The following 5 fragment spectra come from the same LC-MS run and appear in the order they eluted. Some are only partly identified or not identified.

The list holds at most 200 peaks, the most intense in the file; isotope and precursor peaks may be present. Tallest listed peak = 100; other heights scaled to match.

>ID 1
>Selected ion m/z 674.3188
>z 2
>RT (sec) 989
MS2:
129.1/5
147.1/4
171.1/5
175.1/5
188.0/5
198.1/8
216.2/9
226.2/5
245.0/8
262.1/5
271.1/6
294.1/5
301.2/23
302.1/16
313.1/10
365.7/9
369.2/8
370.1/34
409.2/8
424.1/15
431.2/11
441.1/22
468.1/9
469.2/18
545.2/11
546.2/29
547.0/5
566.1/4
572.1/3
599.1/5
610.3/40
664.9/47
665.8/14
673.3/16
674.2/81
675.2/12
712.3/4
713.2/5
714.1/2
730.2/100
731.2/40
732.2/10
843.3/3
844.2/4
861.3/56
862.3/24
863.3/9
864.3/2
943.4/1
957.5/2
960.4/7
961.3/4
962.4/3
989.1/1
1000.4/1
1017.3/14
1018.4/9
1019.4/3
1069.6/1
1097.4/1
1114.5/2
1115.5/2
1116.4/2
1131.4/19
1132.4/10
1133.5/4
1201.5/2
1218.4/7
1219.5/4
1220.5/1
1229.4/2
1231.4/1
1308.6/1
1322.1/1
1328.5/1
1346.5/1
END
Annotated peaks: y6 730.2; y7 861.3; precursor-H2O++ 664.9; y11++ 610.3; y6 isotope 731.2; b4-NH3 370.1; y4 546.2; y7 isotope 862.3; y10 1131.4; b5-NH3 469.2; y9 1017.3; y7++ 431.2; b3-NH3 313.1; y10 isotope 1132.4; b2 216.2; y9 isotope 1018.4; y6++ 365.7; b5-H2O 468.1; b2-H2O 198.1; y3 409.2; y2-NH3 245.0; y11 1218.4; y8 960.4; y6-NH3 713.2; b6-H2O 599.1; a2 188.0; y2 262.1; y1 175.1; y4 isotope 547.0; y7-NH3 844.2; y11 isotope 1219.5; y10++ 566.1; y6-H2O 712.3; y8 isotope 961.3; y7-H2O 843.3; y10-NH3 1114.5; y11-NH3 1201.5; y10-NH3 isotope 1115.5
What it could be:
1) QSNGVMPSHFSR picked at isotope +1 [0.99]
Modified residues: none
Theoretical neutral mass: 1345.6197 Da
Share of listed intensity explained: 66%
Measured neutral mass: 1346.623 Da (M+1 peak)
Order not fixed by the main ion series: P7-S8

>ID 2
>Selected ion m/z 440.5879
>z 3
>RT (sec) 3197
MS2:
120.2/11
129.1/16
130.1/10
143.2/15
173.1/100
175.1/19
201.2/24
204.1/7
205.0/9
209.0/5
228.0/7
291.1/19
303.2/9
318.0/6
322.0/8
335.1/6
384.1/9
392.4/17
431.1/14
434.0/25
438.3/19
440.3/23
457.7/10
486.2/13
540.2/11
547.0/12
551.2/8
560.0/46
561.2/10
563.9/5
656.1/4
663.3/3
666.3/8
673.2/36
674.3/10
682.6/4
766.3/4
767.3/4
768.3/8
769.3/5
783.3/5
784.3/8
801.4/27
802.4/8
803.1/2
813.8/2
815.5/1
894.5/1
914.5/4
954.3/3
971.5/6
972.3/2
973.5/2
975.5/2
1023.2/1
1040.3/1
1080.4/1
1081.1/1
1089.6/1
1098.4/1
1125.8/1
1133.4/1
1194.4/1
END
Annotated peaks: a2 173.1; y9++ or y4 560.0; y5 673.2; y6 801.4; b2 201.2; y1 175.1; y6-H2O++ 392.4; y3 431.1; y8++ 486.2; imm. F 120.2; y5 isotope 674.3; y7++ 457.7; y2 303.2; y9-NH3++ or y9-H2O++ 551.2; y6-NH3 784.3; y6 isotope 802.4; y8 971.5; b10-H2O++ 563.9; y6-H2O 783.3; y7 914.5
What it could be:
1) SLFGLQLEQKR picked at isotope +1 [0.99]
Modified residues: none
Theoretical neutral mass: 1317.7405 Da
Share of listed intensity explained: 58%
Measured neutral mass: 1318.742 Da (M+1 peak)
Order not fixed by the main ion series: S1-L2, L7-E8

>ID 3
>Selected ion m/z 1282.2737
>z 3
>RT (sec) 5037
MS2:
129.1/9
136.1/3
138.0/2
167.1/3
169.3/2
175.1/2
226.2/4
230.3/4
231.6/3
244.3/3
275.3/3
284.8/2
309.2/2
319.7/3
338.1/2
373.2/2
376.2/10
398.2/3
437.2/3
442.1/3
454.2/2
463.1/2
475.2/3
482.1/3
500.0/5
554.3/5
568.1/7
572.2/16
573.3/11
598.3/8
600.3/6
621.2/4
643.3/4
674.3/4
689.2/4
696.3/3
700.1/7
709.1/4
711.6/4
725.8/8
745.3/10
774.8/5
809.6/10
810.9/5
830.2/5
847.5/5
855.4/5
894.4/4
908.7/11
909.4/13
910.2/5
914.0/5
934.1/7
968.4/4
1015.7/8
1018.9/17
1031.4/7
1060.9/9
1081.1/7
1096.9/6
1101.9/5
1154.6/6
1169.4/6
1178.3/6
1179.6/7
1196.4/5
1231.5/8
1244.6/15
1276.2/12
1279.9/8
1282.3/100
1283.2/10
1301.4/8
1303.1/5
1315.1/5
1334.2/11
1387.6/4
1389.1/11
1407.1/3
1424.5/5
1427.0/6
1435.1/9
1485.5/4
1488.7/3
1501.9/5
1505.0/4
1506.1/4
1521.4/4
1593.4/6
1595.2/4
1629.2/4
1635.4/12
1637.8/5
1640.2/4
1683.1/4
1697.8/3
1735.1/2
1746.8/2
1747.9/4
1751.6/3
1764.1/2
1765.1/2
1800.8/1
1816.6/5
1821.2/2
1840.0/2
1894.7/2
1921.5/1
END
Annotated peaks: y5 572.2; b17++ 909.4; y3 376.2; b7 745.3; y1-H2O 129.1; b19++ 1015.7; b20++ 1081.1; y7 700.1; y10 1031.4; y22++ 1178.3; y8 847.5; y28++ 1501.9; y5-H2O 554.3; y6 643.3; b6 674.3; b26++ 1407.1; y4 475.2; y2 275.3; y2++ 138.0; b33++ 1735.1; b7++ 373.2; b16 1746.8; b17-NH3 1800.8
What it could be:
1) GFVVRDAPWTTGSN[+0.9840]EKAPDMSSSEDFPSFGAPVTQK picked at isotope +1 [0.55]
2) GFVVRDAPWTTGSNEKAPDMSSSEDFPSFGAPVTQK picked at isotope +2 [0.35]
Deamidation and a 13C precursor both add about 1 Da.
Measured neutral mass: 3843.799 Da (M+1 peak)

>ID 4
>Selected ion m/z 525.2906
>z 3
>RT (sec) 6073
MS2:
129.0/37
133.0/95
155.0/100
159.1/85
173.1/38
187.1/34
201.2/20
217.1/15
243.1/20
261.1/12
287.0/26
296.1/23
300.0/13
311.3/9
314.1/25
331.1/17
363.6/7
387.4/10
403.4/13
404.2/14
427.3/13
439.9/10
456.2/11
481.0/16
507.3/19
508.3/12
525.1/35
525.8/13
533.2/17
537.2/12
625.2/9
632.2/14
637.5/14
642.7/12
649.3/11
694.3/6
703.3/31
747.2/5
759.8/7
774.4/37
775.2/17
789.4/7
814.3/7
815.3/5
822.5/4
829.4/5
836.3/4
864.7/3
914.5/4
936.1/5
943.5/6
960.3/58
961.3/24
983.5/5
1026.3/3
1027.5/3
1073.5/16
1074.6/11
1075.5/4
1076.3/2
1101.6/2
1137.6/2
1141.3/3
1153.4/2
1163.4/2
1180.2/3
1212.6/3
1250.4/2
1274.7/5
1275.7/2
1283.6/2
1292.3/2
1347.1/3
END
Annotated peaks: imm. W 159.1; y8 960.3; y1-H2O 129.0; y7 774.4; b2 187.1; y6 703.3; y8 isotope 961.3; b4++ 201.2; y7 isotope 775.2; y4 533.2; y9 1073.5; y5 632.2; y11++ 637.5; y3 404.2; b3 300.0; y9++ 537.2; b12++ 649.3; y9 isotope 1074.6; y8-NH3 943.5; y12++ 694.3
What it could be:
1) DALTVIWAAVEKEK picked at isotope +1 [0.90]
Modified residues: none
Theoretical neutral mass: 1571.8559 Da
Share of listed intensity explained: 42%
Measured neutral mass: 1572.850 Da (M+1 peak)
Order not fixed by the main ion series: D1-A2, E13-K14

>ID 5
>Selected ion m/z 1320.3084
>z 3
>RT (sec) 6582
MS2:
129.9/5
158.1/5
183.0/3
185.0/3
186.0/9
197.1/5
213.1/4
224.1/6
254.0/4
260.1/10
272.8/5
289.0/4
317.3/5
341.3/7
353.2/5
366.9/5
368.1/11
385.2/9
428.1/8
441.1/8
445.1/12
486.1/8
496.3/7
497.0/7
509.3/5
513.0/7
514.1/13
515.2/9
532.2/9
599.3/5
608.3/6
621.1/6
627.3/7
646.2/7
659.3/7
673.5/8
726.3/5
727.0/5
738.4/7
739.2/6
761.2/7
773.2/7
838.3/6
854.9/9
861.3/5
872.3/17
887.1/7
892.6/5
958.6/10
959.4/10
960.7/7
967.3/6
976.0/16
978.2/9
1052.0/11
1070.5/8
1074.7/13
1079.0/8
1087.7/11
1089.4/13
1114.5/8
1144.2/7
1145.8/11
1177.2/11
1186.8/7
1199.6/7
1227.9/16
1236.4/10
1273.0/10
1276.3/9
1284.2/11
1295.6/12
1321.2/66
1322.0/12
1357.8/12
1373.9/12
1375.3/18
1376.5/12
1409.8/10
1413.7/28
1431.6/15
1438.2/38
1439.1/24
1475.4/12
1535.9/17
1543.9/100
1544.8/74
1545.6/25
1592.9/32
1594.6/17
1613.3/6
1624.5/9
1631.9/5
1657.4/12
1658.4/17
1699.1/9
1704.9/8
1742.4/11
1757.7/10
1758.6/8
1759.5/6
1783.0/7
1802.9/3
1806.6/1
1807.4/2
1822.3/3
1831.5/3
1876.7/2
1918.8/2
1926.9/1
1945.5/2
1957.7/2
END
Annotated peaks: y28++ 1543.9; y29++ 1592.9; b8 872.3; b23++ 1227.9; y26++ 1431.6; b5-H2O 514.1; y20++ 1089.4; y30++ 1657.4; y4 or b4 445.1; y21++ or y10 1145.8; y32++ or b32++ 1757.7; b5 532.2; b2 186.0; y4-NH3 or b4-NH3 428.1; y31-H2O++ 1704.9; b22++ 1199.6; b7 773.2; b6-H2O 627.3; y20+++ 726.3; a3 289.0
What it could be:
1) NAMQSIQVPQLSLEEIVQGMNSGDNENELRSTQAAR picked at isotope +1 [0.45]
2) NAMQSIQVPQLSLEEIVQGMNSGDNEN[+0.9840]ELRSTQAAR [0.15]
3) NAMQSIQVPQLSLEEIVQGMNSGDN[+0.9840]ENELRSTQAAR [0.10]
4) NAMQSIQVPQLSLEEIVQGMN[+0.9840]SGDNENELRSTQAAR [0.05]
Deamidation and a 13C precursor both add about 1 Da.
Measured neutral mass: 3957.903 Da (M+1 peak)

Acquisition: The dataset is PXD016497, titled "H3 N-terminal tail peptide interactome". Material from Xenopus laevis was analysed. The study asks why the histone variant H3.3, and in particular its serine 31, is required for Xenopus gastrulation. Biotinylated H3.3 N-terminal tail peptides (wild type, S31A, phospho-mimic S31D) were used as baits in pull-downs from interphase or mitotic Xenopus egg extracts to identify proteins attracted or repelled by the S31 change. Recorded for this sample: material: egg extract; extract: biotinylated H3.3 N-terminal tail peptide pull-down, streptavidin beads. Enzyme used for proteolysis: trypsin. Mass spectrometer Orbitrap Fusion, fragmentation HCD. Fragment m/z values are accurate only to about 0.5.